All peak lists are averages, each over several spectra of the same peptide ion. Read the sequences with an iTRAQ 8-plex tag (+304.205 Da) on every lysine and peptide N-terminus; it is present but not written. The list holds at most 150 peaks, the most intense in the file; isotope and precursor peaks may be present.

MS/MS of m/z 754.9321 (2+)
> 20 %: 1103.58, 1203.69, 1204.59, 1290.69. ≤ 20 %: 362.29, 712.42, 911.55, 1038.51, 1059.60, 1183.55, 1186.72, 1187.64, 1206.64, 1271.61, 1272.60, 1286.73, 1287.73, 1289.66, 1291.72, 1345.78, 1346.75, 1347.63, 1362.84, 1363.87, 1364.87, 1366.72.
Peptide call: TYDLNFK 90%
Modified residues: only the fixed ones; Molecular formula: C56[13C]14H109N15[15N]2O19; Theoretical neutral mass: 1507.8496 Da; Explained intensity: 13%; Backbone bonds with an ion: 3 of 6; Protein match: Bifunctional enolase 2/transcriptional activator (ENO2, P25696); Location: 262-268; Order taken from the database: Y2-L4, F6-K7
Peak labels:
1103.58 y_6
712.42 y_3
911.55 b_5

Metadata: Source organism: Arabidopsis thaliana. Which fragmentation method? CID. MS2 resolution: low (0.5 m/z tolerance).